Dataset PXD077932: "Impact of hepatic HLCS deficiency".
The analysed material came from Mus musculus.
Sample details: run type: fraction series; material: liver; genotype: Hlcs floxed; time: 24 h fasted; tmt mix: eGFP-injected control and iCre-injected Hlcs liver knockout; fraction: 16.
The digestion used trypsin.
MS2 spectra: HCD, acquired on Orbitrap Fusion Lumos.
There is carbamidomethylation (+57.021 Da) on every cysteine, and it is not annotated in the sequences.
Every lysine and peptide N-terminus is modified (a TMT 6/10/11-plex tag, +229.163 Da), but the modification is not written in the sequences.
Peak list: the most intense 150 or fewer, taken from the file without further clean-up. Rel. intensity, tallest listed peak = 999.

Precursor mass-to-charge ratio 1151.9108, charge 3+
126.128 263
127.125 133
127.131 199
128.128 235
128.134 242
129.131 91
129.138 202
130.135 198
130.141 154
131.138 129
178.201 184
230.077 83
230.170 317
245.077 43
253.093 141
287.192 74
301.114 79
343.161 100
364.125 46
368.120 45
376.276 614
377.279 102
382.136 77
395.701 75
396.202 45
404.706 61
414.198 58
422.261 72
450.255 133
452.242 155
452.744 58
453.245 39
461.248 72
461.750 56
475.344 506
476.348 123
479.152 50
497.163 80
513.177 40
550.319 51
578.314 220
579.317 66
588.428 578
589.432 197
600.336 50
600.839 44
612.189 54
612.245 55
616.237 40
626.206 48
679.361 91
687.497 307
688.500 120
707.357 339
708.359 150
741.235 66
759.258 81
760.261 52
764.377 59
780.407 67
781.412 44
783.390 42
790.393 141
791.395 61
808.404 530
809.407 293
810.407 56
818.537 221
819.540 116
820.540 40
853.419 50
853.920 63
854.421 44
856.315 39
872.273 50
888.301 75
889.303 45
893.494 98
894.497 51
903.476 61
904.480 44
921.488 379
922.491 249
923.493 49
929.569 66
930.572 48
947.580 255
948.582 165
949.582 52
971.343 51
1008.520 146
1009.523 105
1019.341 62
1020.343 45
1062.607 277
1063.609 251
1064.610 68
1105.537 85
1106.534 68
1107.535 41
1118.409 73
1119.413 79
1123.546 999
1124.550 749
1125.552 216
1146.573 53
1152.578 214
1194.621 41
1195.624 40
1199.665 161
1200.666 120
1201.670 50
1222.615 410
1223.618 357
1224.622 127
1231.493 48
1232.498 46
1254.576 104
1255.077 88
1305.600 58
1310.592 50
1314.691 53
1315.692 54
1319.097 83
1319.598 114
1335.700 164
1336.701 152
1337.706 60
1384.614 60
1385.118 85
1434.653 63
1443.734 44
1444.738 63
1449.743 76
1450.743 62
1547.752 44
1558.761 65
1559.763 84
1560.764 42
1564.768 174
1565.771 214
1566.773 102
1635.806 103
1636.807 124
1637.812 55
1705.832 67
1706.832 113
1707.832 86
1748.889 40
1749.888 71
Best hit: GYQETISDVLNDAIFDEDHDEMVIVK
Confidence: 0.99
Precursor mass error: +1.2 ppm
Matched intensity: 85%
Cleavages seen: 25 of 25
Protein match: GTP cyclohydrolase 1 (Gch1, Q05915)
Location: 99-124
Taxon: Mus musculus
Observed mass: 3452.711 Da
Stretches of unproven order: none
Peaks accounted for: y1 = 376.276; y2 = 475.344; y3 = 588.428; y4 = 687.497; y5 = 818.537; y6 = 947.580; y7 = 1062.607; y8 = 1199.665; y8 2+ = 600.336; y9 = 1314.691; y10 = 1443.734; y11 = 1558.761; y12 = 1705.832; y12 2+ = 853.419; b1 = 287.192; b2 = 450.255; b3 = 578.314; b4 = 707.357; b5 = 808.404; b6 = 921.488; b7 = 1008.520; b8 = 1123.546; b9 = 1222.615; b10 = 1335.700; b11 = 1449.743; b12 = 1564.768; b13 = 1635.806; b14 = 1748.889; y6-H2O = 929.569; b5-H2O = 790.393; b6-H2O = 903.476; b8-H2O = 1105.537; b12-NH3 = 1547.752; a2 = 422.261; a3 = 550.319; a4 = 679.361; a5 = 780.407; a6 = 893.494; a9 = 1194.621; internal-ND = 230.077; internal-DE = 245.077; internal-DH = 253.093; internal-NDA = 301.114; internal-LND = 343.161; internal-EDH-H2O = 364.125; internal-DHD = 368.120; internal-EDH = 382.136; internal-LNDA = 414.198; internal-DEDH = 497.163; internal-HDEM = 513.177; cleaved tag = 230.170; tag reporter = 126.128; tag reporter = 127.125; tag reporter = 127.131; tag reporter = 128.128; tag reporter = 128.134; tag reporter = 129.131; tag reporter = 129.138; tag reporter = 130.135; tag reporter = 130.141; tag reporter = 131.138; y1 13C = 377.279; y2 13C = 476.348; b3 13C = 579.317; y3 13C = 589.432; y8 2+ 13C = 600.839; y4 13C = 688.500; b4 13C = 708.359; a5 13C = 781.412; b5-H2O 13C = 791.395; b5 13C = 809.407; b5 13C2 = 810.407; y5 13C = 819.540; y5 13C2 = 820.540; y12 2+ 13C = 853.920; y12 2+ 13C2 = 854.421; a6 13C = 894.497; b6-H2O 13C = 904.480; b6 13C = 922.491; b6 13C2 = 923.493; y6-H2O 13C = 930.572; y6 13C = 948.582; y6 13C2 = 949.582; b7 13C = 1009.523; y7 13C = 1063.609; y7 13C2 = 1064.610; b8-H2O 13C = 1106.534; b8-H2O 13C2 = 1107.535; b8 13C = 1124.550; b8 13C2 = 1125.552; a9 13C = 1195.624; y8 13C = 1200.666; y8 13C2 = 1201.670; b9 13C = 1223.618; b9 13C2 = 1224.622; y9 13C = 1315.692; b10 13C = 1336.701; b10 13C2 = 1337.706; y10 13C = 1444.738; b11 13C = 1450.743; y11 13C = 1559.763; y11 13C2 = 1560.764; b12 13C = 1565.771; b12 13C2 = 1566.773; b13 13C = 1636.807; b13 13C2 = 1637.812; y12 13C = 1706.832; y12 13C2 = 1707.832; b14 13C = 1749.888